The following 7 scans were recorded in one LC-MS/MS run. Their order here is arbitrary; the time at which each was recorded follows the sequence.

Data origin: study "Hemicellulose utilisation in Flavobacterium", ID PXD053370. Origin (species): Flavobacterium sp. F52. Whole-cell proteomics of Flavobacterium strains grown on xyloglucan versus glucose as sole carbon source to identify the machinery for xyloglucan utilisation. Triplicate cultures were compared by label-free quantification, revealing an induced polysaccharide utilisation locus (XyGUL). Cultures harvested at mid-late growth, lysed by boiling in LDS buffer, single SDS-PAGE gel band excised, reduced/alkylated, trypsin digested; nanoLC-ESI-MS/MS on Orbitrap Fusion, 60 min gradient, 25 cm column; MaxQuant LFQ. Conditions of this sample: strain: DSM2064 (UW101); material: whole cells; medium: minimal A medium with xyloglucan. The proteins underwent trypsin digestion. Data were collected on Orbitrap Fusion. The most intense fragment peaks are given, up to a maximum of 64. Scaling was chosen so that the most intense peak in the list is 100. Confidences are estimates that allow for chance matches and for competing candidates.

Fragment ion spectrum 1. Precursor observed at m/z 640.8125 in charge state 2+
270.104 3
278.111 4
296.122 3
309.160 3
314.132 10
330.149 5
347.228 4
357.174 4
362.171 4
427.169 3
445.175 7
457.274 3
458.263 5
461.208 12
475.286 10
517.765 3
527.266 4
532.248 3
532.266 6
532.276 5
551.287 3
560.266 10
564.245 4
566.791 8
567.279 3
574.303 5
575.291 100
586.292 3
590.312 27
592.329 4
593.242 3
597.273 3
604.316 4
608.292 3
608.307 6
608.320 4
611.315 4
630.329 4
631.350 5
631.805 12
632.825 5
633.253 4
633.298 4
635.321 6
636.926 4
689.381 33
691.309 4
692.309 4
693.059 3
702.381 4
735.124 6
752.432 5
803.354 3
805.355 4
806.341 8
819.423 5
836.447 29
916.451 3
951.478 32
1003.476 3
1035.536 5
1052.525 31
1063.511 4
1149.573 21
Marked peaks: 347.23: y3+ +LSK, 475.29: y4+ +Q, 590.31: y5+ +D, 689.38: y6+ +V, 836.45: y7+ +F, 951.48: y8+ +D, 1052.53: y9+ +T, 1149.57: y10+ +P, 575.29: y10++, 330.15: b3+ +MPT, 445.18: b4+ +D, 691.31: b6+ +FV, 806.34: b7+ +D, 457.27: y4-H2O+, 458.26: y4-NH3+, 819.42: y7-NH3+, 517.77: y9-H2O++, 427.17: b4-H2O+, 631.81: precursor-H2O++, 296.12: internal PTD-H2O, 314.13: internal PTD, 357.17: internal DQL, 362.17: internal DFV, 560.27: internal PTDFV
Top hit: MPTDFVDQLSK
Match confidence: 99%
Elution time: 34.2 minutes

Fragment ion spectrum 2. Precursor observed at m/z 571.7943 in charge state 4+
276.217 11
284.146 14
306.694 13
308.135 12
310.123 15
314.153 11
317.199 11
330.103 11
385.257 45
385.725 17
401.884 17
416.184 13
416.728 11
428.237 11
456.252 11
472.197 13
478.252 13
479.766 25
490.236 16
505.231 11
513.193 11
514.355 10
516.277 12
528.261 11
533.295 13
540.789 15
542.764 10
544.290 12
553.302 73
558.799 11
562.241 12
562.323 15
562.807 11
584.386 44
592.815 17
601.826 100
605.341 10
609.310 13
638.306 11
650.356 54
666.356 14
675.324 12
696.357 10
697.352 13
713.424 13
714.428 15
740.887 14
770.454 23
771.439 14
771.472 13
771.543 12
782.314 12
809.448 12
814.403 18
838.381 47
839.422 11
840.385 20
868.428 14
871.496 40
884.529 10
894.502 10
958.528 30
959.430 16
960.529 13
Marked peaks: 385.26: y3+ +PLR, 584.39: y5+ +AK, 713.42: y6+ +E, 770.45: y7+ +G, 385.73: y7++, 871.50: y8+ +T, 958.53: y9+ +S, 479.77: y9++, 553.30: y10++ +F, 601.83: y11++ +P, 650.36: y12++ +P, 838.38: b6+, 544.29: y10-H2O++, 592.82: y11-H2O++, 562.24: internal HYNF
Top hit: FYLHYNFPPFSTGEAKPLR
Match confidence: 99%
Elution time: 39.0 minutes

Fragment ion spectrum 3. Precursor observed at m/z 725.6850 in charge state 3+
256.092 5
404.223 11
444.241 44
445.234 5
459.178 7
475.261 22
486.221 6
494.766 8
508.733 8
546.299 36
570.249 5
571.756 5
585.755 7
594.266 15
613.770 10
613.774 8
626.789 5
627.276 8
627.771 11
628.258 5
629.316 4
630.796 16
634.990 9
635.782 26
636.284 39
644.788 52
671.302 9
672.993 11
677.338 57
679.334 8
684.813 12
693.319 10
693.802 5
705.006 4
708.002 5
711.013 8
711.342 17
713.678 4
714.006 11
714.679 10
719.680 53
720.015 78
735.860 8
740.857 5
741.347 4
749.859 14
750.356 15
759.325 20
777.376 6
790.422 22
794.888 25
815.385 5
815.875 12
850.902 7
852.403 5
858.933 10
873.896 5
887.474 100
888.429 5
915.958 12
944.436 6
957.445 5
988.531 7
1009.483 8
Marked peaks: 404.22: y4+, 475.26: y5+ +A, 546.30: y6+ +A, 677.34: y7+ +M, 790.42: y8+ +L, 887.47: y9+ +P, 444.24: y9++, 988.53: y10+ +T, 494.77: y10++, 794.89: y16++, 858.93: y17++ +K, 915.96: y18++ +N, 672.99: y20+++ +DA, 459.18: b5+, 759.33: b8+ +KGD, 508.73: b10++ +KE, 594.27: b12++ +GN, 644.79: b13++ +T, 693.32: b14++ +P, 749.86: b15++ +L, 815.39: b16++ +M, 850.90: b17++ +A, 256.09: b3-H2O+, 570.25: b6-NH3+, 627.28: b7-NH3+, 585.76: b12-NH3++, 635.78: b13-H2O++, 636.28: b13-NH3++, 740.86: b15-H2O++, 741.35: b15-NH3++, 719.68: precursor-H2O+++, 720.02: precursor-NH3+++, 750.36: b15++ iso1
Top hit: GTDANKGDKEGNTPLMAAASAR
Match confidence: 99%
Elution time: 17.7 minutes

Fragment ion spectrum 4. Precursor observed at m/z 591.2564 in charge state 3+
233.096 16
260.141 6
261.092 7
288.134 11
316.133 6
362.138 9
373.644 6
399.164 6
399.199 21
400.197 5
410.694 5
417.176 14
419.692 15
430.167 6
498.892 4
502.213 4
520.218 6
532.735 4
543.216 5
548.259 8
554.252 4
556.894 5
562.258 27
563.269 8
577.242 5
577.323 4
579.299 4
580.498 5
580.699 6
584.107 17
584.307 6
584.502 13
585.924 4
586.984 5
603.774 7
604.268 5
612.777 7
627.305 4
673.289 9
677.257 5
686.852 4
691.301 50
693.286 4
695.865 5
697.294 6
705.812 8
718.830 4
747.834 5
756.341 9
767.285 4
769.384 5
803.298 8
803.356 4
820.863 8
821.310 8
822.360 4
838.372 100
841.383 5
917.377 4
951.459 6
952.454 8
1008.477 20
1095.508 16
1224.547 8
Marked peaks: 399.20: y3+ +HDK, 562.26: y4+ +Y, 691.30: y5+ +E, 838.37: y6+ +F, 419.69: y6++, 951.46: y7+ +I, 1008.48: y8+ +G, 1095.51: y9+ +S, 548.26: y9++, 1224.55: y10+ +E, 612.78: y10++, 705.81: y11++ +W, 756.34: y12++ +T, 820.86: y13++ +E, 261.09: b2+ +ME, 362.14: b3+ +T, 677.26: b5+ +WE, 821.31: b7+ +SG, 673.29: y5-H2O+, 603.77: y10-H2O++, 604.27: y10-NH3++, 747.83: y12-NH3++, 803.30: b7-H2O+, 233.10: a2+, 260.14: internal TW-CO, 288.13: internal TW, 399.16: internal ETW-H2O, 417.18: internal ETW, 577.24: internal FEYH
Top hit: METWESGIFEYHDK
Match confidence: 99%
Elution time: 35.1 minutes

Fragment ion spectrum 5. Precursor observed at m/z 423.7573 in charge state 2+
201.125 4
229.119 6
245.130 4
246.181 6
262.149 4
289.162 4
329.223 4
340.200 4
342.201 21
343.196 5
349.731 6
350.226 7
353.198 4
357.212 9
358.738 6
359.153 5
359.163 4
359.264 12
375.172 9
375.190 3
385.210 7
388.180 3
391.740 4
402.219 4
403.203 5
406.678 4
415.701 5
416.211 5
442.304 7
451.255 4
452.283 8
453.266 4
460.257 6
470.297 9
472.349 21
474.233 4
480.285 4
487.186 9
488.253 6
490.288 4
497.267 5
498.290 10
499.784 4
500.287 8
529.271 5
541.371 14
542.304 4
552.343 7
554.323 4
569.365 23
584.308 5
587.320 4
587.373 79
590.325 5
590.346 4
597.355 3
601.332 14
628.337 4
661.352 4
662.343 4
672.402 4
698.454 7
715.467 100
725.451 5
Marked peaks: 246.18: y2+ +VK, 359.26: y3+ +L, 472.35: y4+ +L, 587.37: y5+ +D, 715.47: y6+ +K, 375.17: b3+ +MKD, 488.25: b4+ +L, 601.33: b5+ +L, 569.37: y5-H2O+, 349.73: y6-NH3++, 584.31: b5-NH3+, 460.26: a4+, 201.13: internal DL-CO, 229.12: internal DL, 342.20: internal DLL, 357.21: internal KDL, 470.30: internal KDLL
Top hit: MKDLLVK
Match confidence: 98%
Elution time: 17.4 minutes

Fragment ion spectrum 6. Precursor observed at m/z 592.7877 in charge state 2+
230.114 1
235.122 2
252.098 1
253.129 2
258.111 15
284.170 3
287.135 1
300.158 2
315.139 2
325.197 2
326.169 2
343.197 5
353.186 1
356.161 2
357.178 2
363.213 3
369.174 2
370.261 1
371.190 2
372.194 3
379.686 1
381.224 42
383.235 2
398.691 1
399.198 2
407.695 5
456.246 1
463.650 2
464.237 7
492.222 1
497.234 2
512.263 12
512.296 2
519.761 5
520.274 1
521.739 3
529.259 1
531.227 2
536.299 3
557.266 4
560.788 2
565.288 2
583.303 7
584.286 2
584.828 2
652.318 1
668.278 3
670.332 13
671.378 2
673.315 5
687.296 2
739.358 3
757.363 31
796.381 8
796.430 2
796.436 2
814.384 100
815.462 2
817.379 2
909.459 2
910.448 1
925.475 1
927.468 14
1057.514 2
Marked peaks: 284.17: y2+ +HK, 381.22: y3+ +P, 512.26: y4+ +M, 583.30: y5+ +A, 670.33: y6+ +S, 757.36: y7+ +S, 814.38: y8+ +G, 407.70: y8++, 927.47: y9+ +I, 464.24: y9++, 557.27: y11++ +GE, 258.11: b3+ +AGE, 371.19: b4+ +I, 673.32: b8+, 363.21: y3-H2O+, 652.32: y6-H2O+, 739.36: y7-H2O+, 796.38: y8-H2O+, 398.69: y8-H2O++, 909.46: y9-H2O+, 910.45: y9-NH3+, 519.76: y10-H2O++, 353.19: b4-H2O+, 497.23: b6-H2O+, 230.11: a3+, 343.20: a4+, 357.18: internal GEIG
Top hit: AGEIGSSAMPHK
Match confidence: 99%
Elution time: 13.9 minutes

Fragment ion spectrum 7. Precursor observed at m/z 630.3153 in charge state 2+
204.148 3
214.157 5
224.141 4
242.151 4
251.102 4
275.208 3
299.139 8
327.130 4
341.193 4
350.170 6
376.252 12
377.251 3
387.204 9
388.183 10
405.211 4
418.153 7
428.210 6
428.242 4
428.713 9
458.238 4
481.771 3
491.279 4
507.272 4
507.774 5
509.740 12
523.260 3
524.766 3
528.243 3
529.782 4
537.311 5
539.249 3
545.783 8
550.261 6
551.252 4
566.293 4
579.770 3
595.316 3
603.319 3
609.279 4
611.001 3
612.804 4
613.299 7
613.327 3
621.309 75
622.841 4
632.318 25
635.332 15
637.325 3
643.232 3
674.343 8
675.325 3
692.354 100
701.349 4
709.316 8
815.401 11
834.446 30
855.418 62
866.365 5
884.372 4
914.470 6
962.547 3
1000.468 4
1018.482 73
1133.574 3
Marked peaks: 275.21: y2+ +KK, 376.25: y3+ +T, 491.28: y4+ +D, 635.33: y6+ +GS, 692.35: y7+ +G, 855.42: y8+ +Y, 428.21: y8++, 1018.48: y9+ +Y, 509.74: y9++, 566.29: y10++ +I, 242.15: b2+ +QI, 405.21: b3+ +Y, 884.37: b8+, 674.34: y7-H2O+, 675.33: y7-NH3+, 1000.47: y9-H2O+, 224.14: b2-H2O+, 387.20: b3-H2O+, 388.18: b3-NH3+, 550.26: b4-H2O+, 551.25: b4-NH3+, 866.37: b8-H2O+, 214.16: a2+, 621.31: precursor-H2O++, 299.14: internal YY-CO, 327.13: internal YY
Top hit: QIYYGGSDTKK
Match confidence: 99%
Elution time: 12.9 minutes